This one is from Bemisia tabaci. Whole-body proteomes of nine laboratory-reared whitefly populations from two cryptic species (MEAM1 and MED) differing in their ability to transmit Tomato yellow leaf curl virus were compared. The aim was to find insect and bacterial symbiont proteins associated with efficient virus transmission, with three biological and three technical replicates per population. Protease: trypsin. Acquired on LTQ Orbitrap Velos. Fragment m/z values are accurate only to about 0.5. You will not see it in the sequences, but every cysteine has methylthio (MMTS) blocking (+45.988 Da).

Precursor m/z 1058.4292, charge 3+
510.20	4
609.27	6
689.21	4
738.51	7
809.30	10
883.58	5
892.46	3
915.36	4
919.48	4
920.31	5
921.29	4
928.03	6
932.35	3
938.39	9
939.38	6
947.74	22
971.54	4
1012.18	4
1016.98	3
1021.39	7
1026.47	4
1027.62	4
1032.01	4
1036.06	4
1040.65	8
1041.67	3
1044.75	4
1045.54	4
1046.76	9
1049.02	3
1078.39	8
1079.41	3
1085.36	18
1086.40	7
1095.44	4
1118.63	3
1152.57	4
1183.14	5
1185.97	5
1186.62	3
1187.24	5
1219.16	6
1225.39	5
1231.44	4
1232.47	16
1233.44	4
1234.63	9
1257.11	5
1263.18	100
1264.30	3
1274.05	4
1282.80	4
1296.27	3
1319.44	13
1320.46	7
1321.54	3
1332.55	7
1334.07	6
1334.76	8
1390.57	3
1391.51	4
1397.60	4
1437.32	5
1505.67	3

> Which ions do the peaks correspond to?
{"1085.36": "y9", "1232.47": "y10", "1319.44": "y11", "809.30": "y7", "938.39": "y8", "1234.63": "y20^2", "1078.39": "b9-17", "1086.40": "y9 isotope", "1320.46": "y11 isotope", "1332.55": "b22^2", "609.27": "y5", "939.38": "y8 isotope", "1185.97": "y19^2", "920.31": "y8-18", "689.21": "b6-17", "510.20": "y4", "1391.51": "b11", "915.36": "b8-17", "1233.44": "y10 isotope", "1095.44": "b9", "1390.57": "y12", "932.35": "b8", "1505.67": "y13", "1079.41": "b9-17 isotope"}

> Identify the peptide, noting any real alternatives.
#1 QGDYKNPEYFCYNDASFFEAEVEM(+15.99)SK [99%]

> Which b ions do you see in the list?
b8, b9, b11 and b22.

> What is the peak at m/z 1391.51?
That peak, m/z 1391.51, is b11: the first 11 residues (QGDYKNPEYFC), charge 1+.

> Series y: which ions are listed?
y4, y5, y7, y8, y9, y10, y11, y12, y13, y19 and y20.